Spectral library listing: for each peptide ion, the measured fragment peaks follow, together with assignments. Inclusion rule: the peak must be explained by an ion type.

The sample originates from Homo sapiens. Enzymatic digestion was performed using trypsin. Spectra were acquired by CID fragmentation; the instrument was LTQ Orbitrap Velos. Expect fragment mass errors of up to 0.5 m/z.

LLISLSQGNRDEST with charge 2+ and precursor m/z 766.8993
• m/z 663.95 (I=89) "b12^2"
• m/z 721.39 (I=25) "y6"
• m/z 758.06 (I=100) "p-18^2"
• m/z 778.44 (I=26) "y7"
• m/z 993.48 (I=46) "y9"
• m/z 994.38 (I=21) "y9 M+1"
• m/z 1082.66 (I=16) "b10"
• m/z 1326.80 (I=15) "b12"
P(correct): 99%